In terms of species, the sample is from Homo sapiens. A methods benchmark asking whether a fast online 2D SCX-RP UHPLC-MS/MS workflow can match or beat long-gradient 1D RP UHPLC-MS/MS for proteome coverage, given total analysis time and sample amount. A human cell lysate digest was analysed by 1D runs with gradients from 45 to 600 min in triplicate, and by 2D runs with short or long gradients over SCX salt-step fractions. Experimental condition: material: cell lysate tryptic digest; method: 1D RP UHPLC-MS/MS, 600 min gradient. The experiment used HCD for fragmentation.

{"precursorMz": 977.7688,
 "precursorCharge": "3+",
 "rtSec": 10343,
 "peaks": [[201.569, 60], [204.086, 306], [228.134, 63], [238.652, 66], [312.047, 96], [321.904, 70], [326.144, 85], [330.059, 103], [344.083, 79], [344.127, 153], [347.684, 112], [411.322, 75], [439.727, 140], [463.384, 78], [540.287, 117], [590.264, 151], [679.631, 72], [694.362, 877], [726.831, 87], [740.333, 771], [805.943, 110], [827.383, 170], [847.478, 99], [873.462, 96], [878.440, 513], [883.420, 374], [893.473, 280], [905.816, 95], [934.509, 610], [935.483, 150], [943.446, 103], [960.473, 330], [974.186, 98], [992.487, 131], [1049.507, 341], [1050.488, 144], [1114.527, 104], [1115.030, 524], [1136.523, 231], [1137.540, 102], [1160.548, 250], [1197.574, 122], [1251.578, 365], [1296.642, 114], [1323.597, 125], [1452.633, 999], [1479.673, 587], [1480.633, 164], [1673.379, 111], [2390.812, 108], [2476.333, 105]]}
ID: TNERPGLDYGGYEPMDSGGGPSPGPGGGPR (90%)
PTMs: none
Calculated monoisotopic mass: 2930.2889 Da
Mass error: -1.5 ppm
Intensity explained: 56%
From protein: Ubiquitin carboxyl-terminal hydrolase 24 (USP24, Q9UPU5)
Assignments: 540.287 is y6, 694.362 is y8 +PG, 347.684 is y8++, 878.440 is y10 +PS, 439.727 is y10++, 935.483 is y11 +G, 992.487 is y12 +G, 1049.507 is y13 +G, 1136.523 is y14 +S, 1251.578 is y15 +D, 1479.673 is y17 +PM, 740.333 is y17++, 883.420 is b8, 1160.548 is b11 +YGG, 1323.597 is b12 +Y, 1452.633 is b13 +E, 726.831 is b13++, 344.127 is internal-PMD